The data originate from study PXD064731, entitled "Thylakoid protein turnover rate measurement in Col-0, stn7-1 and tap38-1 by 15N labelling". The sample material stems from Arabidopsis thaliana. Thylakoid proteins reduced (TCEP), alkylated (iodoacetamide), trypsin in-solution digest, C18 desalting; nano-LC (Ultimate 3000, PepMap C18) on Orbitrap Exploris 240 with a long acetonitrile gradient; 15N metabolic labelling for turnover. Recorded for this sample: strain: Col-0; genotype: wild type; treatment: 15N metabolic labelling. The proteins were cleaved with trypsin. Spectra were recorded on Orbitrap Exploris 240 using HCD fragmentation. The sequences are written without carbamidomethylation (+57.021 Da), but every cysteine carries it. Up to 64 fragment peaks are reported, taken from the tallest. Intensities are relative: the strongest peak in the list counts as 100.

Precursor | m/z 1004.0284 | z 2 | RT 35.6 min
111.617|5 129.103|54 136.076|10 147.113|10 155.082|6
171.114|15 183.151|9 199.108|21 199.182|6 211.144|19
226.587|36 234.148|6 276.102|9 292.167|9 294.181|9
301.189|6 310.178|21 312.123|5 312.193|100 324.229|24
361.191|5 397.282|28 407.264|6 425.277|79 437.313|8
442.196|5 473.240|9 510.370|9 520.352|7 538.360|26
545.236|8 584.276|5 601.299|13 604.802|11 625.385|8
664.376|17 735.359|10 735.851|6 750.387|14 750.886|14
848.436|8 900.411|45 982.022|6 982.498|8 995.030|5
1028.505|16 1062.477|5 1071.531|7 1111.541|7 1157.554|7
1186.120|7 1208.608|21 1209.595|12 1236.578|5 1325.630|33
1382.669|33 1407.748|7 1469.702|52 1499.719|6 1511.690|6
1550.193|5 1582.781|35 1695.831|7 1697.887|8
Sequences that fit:
1) TPLIISGPAEKPSDQYYK (confidence 99%)
Molecular formula: C92H143N21O29
Calculated mass: 2006.0361 Da
Precursor error: +3.1 ppm
Explained intensity: 74%
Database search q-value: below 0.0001
Precursor neutral mass: 2006.042 Da
Labelled peaks: 129.103 [y1-H2O] | 136.076 [Imm-Y] | 147.113 [y1] | 155.082 [internal-GP] | 171.114 [a2] | 183.151 [internal-PL-CO] | 199.108 [b2] | 211.144 [internal-PL] | 292.167 [y2-H2O] | 294.181 [b3-H2O] | 310.178 [y2] | 312.193 [b3] | 324.229 [internal-PLI] | 397.282 [a4] | 407.264 [b4-H2O] | 425.277 [b4] | 437.313 [internal-PLII] | 473.240 [y3] | 510.370 [a5] | 520.352 [b5-H2O] | 538.360 [b5] | 584.276 [y4-NH3] | 601.299 [y4] | 625.385 [b6] | 735.359 [y13^2+] | 848.436 [y15^2+] | 900.411 [y7] | 995.030 [precursor-H2O^2+] | 1028.505 [y8] | 1157.554 [y9] | 1325.630 [y11] | 1382.669 [y12] | 1469.702 [y13] | 1582.781 [y14] | 1697.887 [b16]